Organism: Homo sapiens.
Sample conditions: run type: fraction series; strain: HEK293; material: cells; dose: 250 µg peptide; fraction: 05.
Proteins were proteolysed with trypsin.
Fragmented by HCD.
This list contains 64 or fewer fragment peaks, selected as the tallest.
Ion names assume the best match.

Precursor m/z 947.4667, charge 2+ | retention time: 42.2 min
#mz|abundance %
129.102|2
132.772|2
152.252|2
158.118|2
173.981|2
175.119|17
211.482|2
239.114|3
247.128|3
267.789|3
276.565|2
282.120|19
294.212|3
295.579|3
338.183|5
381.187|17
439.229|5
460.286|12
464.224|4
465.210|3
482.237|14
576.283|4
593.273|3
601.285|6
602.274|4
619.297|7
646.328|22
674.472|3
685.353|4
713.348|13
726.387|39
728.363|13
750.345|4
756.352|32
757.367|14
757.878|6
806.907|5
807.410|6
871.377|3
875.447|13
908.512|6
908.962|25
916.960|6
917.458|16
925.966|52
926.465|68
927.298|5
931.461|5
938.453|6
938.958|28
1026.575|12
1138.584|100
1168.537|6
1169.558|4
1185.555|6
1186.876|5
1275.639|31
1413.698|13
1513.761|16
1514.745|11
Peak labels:
175.119 y1
460.286 y4
726.387 y6
1138.584 y10
1275.639 y11
1513.761 y13
757.367 y13 2+
806.907 y14 2+
875.447 y15 2+
282.120 b2
381.187 b3
482.237 b4
619.297 b5
756.352 b6
1168.537 b10
464.224 b4-H2O
601.285 b5-H2O
938.453 prec-H2O 2+
938.958 prec-NH3 2+
239.114 TH internal
338.183 HVT internal
807.410 y14 2+ M+1
Rank 1: (+43.01)-THVTHHPISDHEATLR
Estimated confidence: tentative, 50%
Competing matches: (+43.01)-THVTHHPLSDHEATLR [tentative, 50%]
Mass alone cannot separate the I and L versions.
Neutral mass: 1892.919 Da